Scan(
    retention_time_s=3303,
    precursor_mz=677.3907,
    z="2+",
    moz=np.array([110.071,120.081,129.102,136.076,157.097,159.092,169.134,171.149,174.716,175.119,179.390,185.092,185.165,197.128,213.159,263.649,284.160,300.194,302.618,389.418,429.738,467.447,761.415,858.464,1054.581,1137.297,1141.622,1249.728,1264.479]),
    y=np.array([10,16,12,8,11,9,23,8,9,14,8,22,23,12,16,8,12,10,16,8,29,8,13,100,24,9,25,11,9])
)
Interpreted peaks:
  175.119 y1
  761.415 y7
  858.464 y8
  429.738 y8 2+
  1054.581 y10
  1141.622 y11
  213.159 b2
  300.194 b3
  185.165 a2
  157.097 int. SP-CO
  169.134 int. PV-CO
  185.092 int. SP
  197.128 int. PV
  284.160 int. VSP
Candidate peptides:
#1 LVSPVPSDIAISR [0.90]
Calculated mass: 1352.7664 Da; Precursor mass error: +0.4 ppm; Matched intensity: 69%; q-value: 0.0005; Protein: C-1-tetrahydrofolate synthase, cytoplasmic (ASPBRDRAFT_116680, A0A1L9UVK4); Position in protein: 307-319; Neutral mass: 1352.767 Da; Order not shown by the fragments: L1-V2, P4-V5, S7-S12

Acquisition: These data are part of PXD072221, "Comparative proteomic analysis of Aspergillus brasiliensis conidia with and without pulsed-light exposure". Sample origin: Aspergillus brasiliensis CBS 101740. Proteins were subjected to digestion with trypsin. Acquired on Q Exactive HF.